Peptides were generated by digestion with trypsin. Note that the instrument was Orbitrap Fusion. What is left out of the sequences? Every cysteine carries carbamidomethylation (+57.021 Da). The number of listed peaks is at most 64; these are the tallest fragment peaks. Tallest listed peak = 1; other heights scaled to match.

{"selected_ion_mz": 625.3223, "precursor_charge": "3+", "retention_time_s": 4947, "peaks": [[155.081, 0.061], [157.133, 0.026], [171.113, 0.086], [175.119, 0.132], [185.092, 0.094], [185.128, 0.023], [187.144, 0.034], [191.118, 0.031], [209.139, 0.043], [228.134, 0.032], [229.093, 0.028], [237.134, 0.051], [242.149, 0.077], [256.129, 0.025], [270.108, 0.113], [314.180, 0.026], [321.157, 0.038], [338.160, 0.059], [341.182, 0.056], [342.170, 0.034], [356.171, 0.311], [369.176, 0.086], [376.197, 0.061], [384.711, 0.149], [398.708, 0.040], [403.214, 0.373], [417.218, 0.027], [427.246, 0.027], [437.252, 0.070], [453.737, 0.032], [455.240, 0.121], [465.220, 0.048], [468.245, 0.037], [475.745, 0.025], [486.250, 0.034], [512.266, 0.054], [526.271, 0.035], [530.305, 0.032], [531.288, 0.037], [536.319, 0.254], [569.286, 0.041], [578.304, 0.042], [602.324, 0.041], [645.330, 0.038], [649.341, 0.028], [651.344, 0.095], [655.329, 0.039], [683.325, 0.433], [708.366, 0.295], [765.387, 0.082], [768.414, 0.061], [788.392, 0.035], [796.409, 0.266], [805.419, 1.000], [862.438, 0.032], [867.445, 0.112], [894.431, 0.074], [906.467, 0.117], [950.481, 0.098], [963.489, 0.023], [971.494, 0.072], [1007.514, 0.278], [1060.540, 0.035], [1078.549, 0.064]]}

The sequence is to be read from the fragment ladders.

In neutral form, the 3+ precursor at m/z 625.3223 has a mass of 1872.945 Da.

y ions in order from the C-terminus, measured from water plus a proton (19.018):
y1 175.119: +156.101 = R
y3 437.252: +262.133 = maybe V + Y; order not shown
y4 536.319: +99.067 = V
y5 651.344: +115.025 = D
y6 708.366: +57.022 = G
y7 805.419: +97.053 = P
y8 906.467: +101.048 = T
y9 1007.514: +101.047 = T
y10 1078.549: +71.035 = A
Remaining mass between the last y ion and MH+: 795.40 = an unread stretch

Stepping through the b ions from the N-terminus, beginning from a proton (1.007):
b? 356.171: +355.164 = an unread stretch
b? 455.240: +99.069 = V
b? 512.266: +57.026 = G
b? 569.286: +57.020 = G
b? 683.325: +114.039 = N
b? 796.409: +113.084 = L/I
b? 867.445: +71.036 = A

These steps get as far as <gap 355.164>VGGNLATTPGDV<gap 262.133>R, leaving the gaps open. L is written for L/I.

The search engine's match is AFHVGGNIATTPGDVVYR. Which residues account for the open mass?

355.164 Da is AFH, whose residues add up to 355.164.
262.133 Da is VY, whose residues add up to 262.132.
Whole peptide: calculated 1872.948 Da, measured 1872.945.

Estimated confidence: firm
Ions assigned: internal PG at 155.081; internal IA-CO at 157.133; y1 at 175.119; internal IA at 185.128; a2 at 191.118; internal HV-CO at 209.139; internal NI at 228.134; internal GGN at 229.093; internal HV at 237.134; internal TPG at 256.129; internal PGD at 270.108; y2-NH3 at 321.157; b3-H2O at 338.160; b7++ at 342.170; b3 at 356.171; internal PGDV at 369.176; b8++ at 398.708; y7++ at 403.214; a4 at 427.246; y3 at 437.252; y8++ at 453.737; b4 at 455.240; internal PGDVV at 468.245; b10-H2O++ at 475.745; b5 at 512.266; b11-H2O++ at 526.271; y4 at 536.319; b6 at 569.286; y5 at 651.344; a7 at 655.329; b7 at 683.325; y6 at 708.366; a8 at 768.414; y7-NH3 at 788.392; b8 at 796.409; y7 at 805.419; b9 at 867.445; y8 at 906.467; b10-H2O at 950.481; y9 at 1007.514; y10-H2O at 1060.540; y10 at 1078.549